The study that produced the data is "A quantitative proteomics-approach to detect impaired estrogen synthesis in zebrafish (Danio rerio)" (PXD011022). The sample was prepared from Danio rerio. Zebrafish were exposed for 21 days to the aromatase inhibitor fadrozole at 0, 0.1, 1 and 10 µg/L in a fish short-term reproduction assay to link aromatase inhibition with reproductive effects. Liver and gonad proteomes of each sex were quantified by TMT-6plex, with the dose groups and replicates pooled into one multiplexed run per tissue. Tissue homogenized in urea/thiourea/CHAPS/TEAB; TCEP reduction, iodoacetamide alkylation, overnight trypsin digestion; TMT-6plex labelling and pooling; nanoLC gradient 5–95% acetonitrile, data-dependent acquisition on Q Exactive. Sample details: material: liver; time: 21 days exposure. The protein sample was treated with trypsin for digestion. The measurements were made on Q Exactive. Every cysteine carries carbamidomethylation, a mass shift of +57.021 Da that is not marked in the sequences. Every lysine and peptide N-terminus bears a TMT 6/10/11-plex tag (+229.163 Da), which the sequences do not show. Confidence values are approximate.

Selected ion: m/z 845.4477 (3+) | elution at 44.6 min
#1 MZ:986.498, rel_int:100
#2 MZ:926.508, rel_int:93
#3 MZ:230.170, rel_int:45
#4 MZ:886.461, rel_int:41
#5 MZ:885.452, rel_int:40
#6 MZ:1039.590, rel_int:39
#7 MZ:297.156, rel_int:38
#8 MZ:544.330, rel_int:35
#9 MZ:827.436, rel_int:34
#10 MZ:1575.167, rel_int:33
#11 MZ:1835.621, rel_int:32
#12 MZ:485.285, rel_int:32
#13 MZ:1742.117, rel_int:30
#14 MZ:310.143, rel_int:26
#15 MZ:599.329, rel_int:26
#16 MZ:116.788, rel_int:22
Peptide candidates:
#1 VTNPDETPAQNVIVEVNPGGVR (90%)
PTMs: only the fixed ones | Calculated monoisotopic mass: 2533.3339 Da | Share of listed intensity explained: 79% | Cleavages seen: 8 of 21 | Protein match: Complement C3a.1 precursor (c3a.1, A0A8M1P7C1) | Residues: 371-392 | Neutral mass: 2533.321 Da | Residues whose order the peaks leave open: V1-N3, P4-E6, P8-V12, E15-V16, P18-R22
Peak identities:
| m/z | ion |
|---|---|
| 485.285 | y5+ |
| 599.329 | y6+ |
| 827.436 | y8+ |
| 926.508 | y9+ |
| 1039.590 | y10+ |
| 544.330 | b3+ |
| 885.452 | b6+ |
| 986.498 | b7+ |
| 297.156 | internal PAQ |
| 230.170 | intact tag |
| 886.461 | b6+ iso1 |